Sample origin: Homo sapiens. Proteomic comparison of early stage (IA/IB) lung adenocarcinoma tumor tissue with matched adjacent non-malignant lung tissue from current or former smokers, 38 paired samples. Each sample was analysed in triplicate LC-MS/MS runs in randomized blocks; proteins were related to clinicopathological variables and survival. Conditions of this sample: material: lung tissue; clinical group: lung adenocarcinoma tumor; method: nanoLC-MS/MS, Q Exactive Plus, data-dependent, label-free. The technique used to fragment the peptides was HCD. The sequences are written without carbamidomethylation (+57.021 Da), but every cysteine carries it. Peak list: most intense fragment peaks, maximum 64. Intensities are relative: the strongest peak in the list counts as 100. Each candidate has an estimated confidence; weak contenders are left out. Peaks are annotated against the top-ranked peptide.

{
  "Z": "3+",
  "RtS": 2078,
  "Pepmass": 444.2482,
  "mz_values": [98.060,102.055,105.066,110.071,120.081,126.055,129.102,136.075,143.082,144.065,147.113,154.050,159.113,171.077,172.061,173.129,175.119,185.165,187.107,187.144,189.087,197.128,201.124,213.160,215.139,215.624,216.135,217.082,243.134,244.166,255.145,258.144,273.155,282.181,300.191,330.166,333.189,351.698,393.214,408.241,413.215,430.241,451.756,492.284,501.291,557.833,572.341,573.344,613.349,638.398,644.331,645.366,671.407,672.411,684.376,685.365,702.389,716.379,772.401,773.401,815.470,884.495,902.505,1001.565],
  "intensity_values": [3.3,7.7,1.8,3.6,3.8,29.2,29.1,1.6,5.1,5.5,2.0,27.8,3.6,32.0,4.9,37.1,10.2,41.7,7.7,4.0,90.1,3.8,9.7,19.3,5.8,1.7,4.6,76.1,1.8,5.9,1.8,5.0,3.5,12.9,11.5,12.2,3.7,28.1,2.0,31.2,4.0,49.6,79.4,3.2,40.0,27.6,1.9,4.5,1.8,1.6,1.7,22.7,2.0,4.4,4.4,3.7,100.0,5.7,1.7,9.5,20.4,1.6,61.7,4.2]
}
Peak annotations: 175.119 = y1 | 333.189 = y3 | 430.241 = y4 | 215.624 = y4++ | 645.366 = y6 | 702.389 = y7 | 351.698 = y7++ | 815.470 = y8 | 408.241 = y8++ | 902.505 = y9 | 451.756 = y9++ | 1001.565 = y10 | 501.291 = y10++ | 557.833 = y11++ | 217.082 = b2 | 330.166 = b3 | 773.401 = b8 | 413.215 = y4-NH3 | 684.376 = y7-H2O | 685.365 = y7-NH3 | 884.495 = y9-H2O | 492.284 = y10-H2O++ | 613.349 = y12-H2O++ | 189.087 = a2 | 159.113 = internal VS-CO | 173.129 = internal SI-CO | 185.165 = internal LV-CO | 187.107 = internal VS | 201.124 = internal SI | 213.160 = internal LV | 215.139 = internal EL-CO | 216.135 = internal SK | 243.134 = internal EL | 255.145 = internal GSK-H2O | 258.144 = internal SIG | 273.155 = internal GSK | 282.181 = internal LVS-H2O | 300.191 = internal LVS | 102.055 = immonium E
Interpretation: SELVSIGSKPSAR
Confidence: 0.99
Modified residues: none | Monoisotopic mass: 1329.7252 Da | Precursor error: -1.8 ppm | Intensity explained: 82% | Protein's organism: Homo sapiens | Order taken from the database: S1-E2, S11-A12